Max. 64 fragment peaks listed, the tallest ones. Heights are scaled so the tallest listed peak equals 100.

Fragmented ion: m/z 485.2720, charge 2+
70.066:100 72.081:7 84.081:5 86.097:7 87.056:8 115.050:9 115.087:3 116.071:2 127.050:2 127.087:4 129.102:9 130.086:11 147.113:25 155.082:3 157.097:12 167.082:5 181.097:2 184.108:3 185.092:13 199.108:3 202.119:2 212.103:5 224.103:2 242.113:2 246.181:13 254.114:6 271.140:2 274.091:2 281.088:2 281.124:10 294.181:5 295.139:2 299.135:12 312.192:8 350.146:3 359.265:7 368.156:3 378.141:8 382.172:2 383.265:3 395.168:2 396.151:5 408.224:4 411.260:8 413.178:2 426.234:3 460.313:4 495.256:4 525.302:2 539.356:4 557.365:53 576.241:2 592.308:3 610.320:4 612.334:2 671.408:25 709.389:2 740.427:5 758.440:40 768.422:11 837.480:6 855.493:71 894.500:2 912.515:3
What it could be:
- GGPSNPTLVK - near certain
Formula: C42H72N12O14; Mass error: +0.4 ppm; Explained intensity: 89%; Backbone bonds with an ion: 9 of 9; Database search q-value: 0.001; Source protein: YNCE-like beta-propeller domain-containing protein (NCAV_0415, A0A2K5APS5); Specificity: one end was not made by the enzyme; Order taken from the database: none
What each peak is: imm P = 70.066, imm V = 72.081, imm K-17 = 84.081, imm L/I = 86.097, a2 = 87.056, b2 = 115.050, internal-GP-28 = 127.087, y1-18 = 129.102, y1-17 = 130.086, y1 = 147.113, internal-GP = 155.082, internal-PS-28 = 157.097, internal-PS-18 = 167.082, internal-PT-18 = 181.097, a3 = 184.108, internal-PS = 185.092, internal-PT = 199.108, b3 = 212.103, internal-GPS-18 = 224.103, internal-GPS = 242.113, y2 = 246.181, a4 = 271.140, b4-18 = 281.124, internal-PTL-18 = 294.181, b4 = 299.135, internal-PTL = 312.192, y3 = 359.265, b5-18 = 395.168, b5-17 = 396.151, internal-PTLV = 411.260, b5 = 413.178, internal-NPTL = 426.234, y4 = 460.313, y5-18 = 539.356, y5 = 557.365, internal-PSNPTL = 610.320, y6 = 671.408, y7-18 = 740.427, y7 = 758.440, y8-18 = 837.480, y8 = 855.493, y9-18 = 894.500, y9 = 912.515

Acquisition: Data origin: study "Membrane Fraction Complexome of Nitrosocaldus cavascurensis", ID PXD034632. The sample is from Candidatus Nitrosocaldus cavascurensis. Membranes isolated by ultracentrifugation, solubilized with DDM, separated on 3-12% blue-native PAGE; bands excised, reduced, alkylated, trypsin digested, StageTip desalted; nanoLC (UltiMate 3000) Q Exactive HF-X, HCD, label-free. Recorded for this sample: material: cell membrane fraction; medium: freshwater medium with 1 mM ammonium chloride and 1 mM pyruvate; setting: bioreactor batch culture at 68 °C, pH 7.0; extract: n-dodecyl-beta-D-maltoside solubilized membrane proteins, blue-native PAGE gel bands. Proteins were digested with trypsin. Where isotope peaks gave a fragment's charge, it was converted to its singly charged m/z.